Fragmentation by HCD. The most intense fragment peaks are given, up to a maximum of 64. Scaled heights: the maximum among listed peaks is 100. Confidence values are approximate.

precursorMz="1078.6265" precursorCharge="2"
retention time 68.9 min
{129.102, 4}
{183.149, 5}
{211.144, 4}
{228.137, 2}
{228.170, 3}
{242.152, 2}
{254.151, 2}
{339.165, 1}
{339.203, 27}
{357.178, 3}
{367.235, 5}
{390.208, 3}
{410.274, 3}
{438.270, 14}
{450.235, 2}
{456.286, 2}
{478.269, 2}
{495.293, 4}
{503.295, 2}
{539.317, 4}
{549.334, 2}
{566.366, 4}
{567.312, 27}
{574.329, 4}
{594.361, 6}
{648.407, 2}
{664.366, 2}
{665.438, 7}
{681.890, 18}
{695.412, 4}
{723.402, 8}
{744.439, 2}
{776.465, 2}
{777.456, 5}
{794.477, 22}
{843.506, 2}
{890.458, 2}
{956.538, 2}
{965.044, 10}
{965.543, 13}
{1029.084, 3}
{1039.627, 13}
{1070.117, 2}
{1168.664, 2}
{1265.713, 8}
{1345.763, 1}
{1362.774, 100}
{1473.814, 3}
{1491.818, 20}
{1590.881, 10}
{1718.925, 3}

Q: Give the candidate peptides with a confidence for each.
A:
1. VKPLQVEPPEPVVAVALGASR (prob. 0.99)

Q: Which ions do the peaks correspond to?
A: 211.144: b2-17, 228.170: b2, 242.152: int(LQ), 339.165: int(QVE-18), 339.203: int(PLQ), 357.178: int(QVE), 367.235: int(PVVA), 390.208: y4, 438.270: int(PLQV), 503.295: y5, 549.334: b5-17, 566.366: b5, 567.312: int(PLQVE), 574.329: y6, 648.407: b6-17, 664.366: int(PLQVEP), 665.438: b6, 681.890: y14^2, 744.439: y8, 776.465: b7-18, 777.456: b7-17, 794.477: b7, 843.506: y9, 956.538: y19-17^2, 965.044: y19^2, 965.543: y19^2 13C, 1029.084: y20^2, 1039.627: y11, 1070.117: prec-17^2, 1168.664: y12, 1265.713: y13, 1345.763: y14-17, 1362.774: y14, 1473.814: y15-18, 1491.818: y15, 1590.881: y16, 1718.925: y17

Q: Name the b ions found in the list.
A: b2, b5, b6 and b7.

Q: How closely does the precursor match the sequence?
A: m/z calculated: 1078.6255. Resulting error: +0.9 ppm.